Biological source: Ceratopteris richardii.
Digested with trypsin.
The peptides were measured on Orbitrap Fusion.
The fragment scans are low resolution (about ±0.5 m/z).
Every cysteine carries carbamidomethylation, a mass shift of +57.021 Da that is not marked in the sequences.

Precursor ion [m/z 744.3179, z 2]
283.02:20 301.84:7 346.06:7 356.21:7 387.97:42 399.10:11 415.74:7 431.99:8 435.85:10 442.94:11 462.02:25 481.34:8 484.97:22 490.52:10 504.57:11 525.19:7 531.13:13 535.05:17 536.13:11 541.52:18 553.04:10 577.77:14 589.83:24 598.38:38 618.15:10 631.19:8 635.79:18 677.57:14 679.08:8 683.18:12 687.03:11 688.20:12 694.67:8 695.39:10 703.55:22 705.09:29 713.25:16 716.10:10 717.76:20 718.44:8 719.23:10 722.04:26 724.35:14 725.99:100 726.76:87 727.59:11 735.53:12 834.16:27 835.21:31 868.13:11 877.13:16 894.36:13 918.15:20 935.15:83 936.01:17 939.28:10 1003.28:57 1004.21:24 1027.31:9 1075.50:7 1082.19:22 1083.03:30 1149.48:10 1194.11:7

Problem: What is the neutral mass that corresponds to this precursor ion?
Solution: Result 1486.621 Da; calc: (m/z − 1.00728) × 2.

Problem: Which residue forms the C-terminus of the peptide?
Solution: It is arginine (R).

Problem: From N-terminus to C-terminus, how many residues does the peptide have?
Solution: Length: 12 residues.

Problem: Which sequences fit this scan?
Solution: EYIM(+15.99)TEENGETR (confidence 0.99)

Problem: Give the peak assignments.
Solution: 387.97 b3-H2O; 462.02 y4; 525.19 a4; 535.05 b4-H2O; 541.52 y9(2+); 553.04 b4; 598.38 y10(2+); 705.09 y6; 834.16 y7; 918.15 y8-NH3; 935.15 y8; 936.01 y8+i; 1082.19 y9; 1194.11 b10-H2O

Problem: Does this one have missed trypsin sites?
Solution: No site was missed.

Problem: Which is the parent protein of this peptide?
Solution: Uncharacterized protein (KP509_07G019100, A0A8T2UCG8), residues 4444 to 4455.